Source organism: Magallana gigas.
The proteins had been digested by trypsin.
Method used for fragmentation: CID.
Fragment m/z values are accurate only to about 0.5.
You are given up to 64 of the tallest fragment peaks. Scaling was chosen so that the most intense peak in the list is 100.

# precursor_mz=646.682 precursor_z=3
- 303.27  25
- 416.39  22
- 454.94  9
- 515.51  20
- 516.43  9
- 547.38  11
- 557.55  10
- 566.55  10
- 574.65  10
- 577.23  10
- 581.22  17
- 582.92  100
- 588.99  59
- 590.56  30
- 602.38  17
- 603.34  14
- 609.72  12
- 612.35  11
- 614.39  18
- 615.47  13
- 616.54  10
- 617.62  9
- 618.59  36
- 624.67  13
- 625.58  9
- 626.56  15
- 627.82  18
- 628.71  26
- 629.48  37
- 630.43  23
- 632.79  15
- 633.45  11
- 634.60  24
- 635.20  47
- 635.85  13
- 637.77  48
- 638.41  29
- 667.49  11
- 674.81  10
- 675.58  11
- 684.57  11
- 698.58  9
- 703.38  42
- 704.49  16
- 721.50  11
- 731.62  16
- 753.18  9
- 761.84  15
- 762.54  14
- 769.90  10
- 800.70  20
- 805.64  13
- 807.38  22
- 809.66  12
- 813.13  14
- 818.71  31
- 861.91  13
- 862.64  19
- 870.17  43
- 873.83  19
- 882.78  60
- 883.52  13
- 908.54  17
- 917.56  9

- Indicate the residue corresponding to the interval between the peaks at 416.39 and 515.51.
  The match is valine (V): gap 99.12, residue mass 99.07.

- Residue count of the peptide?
  17 amino acid residues.

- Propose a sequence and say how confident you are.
  SSPQFGVTLLTYEVLQR
Confidence in the match: confident, 99%

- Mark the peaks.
  303.27 (y2); 416.39 (y3); 515.51 (y4); 807.38 (y6); 908.54 (y7); 618.59 (y10++); 547.38 (b5); 703.38 (b7); 917.56 (b9); 566.55 (b11++); 818.71 (b15++); 882.78 (y15++ or b16++); 516.43 (y4 M+1); 704.49 (b7 M+1)

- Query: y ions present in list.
  y2, y3, y4, y6, y7 and y10.